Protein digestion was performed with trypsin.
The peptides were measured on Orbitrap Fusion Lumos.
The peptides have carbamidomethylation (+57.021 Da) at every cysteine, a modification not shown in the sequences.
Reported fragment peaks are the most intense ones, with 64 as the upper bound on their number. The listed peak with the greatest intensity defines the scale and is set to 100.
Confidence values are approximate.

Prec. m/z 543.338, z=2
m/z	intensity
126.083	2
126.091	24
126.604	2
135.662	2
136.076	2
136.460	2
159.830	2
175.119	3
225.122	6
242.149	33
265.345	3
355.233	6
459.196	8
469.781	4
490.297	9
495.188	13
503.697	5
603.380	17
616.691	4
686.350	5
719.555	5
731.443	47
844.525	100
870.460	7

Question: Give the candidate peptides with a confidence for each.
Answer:
1. (ac)-AKLQITLTR, probability 95%

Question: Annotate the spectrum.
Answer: 175.119 is y1, 225.122 is b2-NH3, 242.149 is b2, 355.233 is b3, 490.297 is y4, 603.380 is y5, 731.443 is y6, 844.525 is y7

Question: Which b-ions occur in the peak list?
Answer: b2 and b3.

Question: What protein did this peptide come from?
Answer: Large ribosomal subunit protein uL30 (rpmD, P0A0F9), residues 2 to 10.

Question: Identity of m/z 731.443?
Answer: The m/z 731.443 peak is y6, meaning the last 6 residues (QITLTR), charge 1+.

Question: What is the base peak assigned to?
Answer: The m/z 844.525 peak is y7, meaning the last 7 residues (LQITLTR), charge 1+.